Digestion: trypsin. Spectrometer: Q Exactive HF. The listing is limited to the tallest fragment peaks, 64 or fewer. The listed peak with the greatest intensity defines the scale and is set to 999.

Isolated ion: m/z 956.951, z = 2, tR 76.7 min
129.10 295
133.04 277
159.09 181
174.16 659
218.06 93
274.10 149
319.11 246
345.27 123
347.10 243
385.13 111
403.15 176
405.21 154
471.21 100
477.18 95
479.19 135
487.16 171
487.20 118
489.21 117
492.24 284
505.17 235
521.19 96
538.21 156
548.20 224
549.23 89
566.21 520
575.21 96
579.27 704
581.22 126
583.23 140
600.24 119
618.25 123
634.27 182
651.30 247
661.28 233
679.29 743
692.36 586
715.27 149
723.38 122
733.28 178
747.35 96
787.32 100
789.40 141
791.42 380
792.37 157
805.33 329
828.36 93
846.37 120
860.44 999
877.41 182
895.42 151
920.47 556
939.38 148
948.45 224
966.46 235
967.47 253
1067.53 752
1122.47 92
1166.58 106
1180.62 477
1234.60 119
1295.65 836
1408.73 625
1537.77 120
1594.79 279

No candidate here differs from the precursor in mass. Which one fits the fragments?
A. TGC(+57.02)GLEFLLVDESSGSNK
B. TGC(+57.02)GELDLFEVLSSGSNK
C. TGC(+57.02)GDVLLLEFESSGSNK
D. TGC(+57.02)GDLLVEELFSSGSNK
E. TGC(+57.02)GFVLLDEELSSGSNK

(B)
In terms of matched b and y ions, the counts are 9 for A, 18 for B, 6 for C, 6 for D and 7 for E.

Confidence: 0.99
Fragment ions: {"129.10": "y1-H2O", "133.04": "imm. C(cam)", "218.06": "internal GC(+57.02)", "319.11": "b3", "347.10": "internal C(+57.02)GE", "405.21": "y4", "477.18": "a5", "487.16": "b5-H2O", "492.24": "y5", "505.17": "b5", "579.27": "y6", "600.24": "b6-H2O", "618.25": "b6", "692.36": "y7", "715.27": "b7-H2O", "733.28": "b7", "791.42": "y8", "828.36": "b8-H2O", "846.37": "b8", "920.47": "y9", "1067.53": "y10", "1122.47": "b10", "1180.62": "y11", "1295.65": "y12", "1408.73": "y13", "1537.77": "y14", "1594.79": "y15"}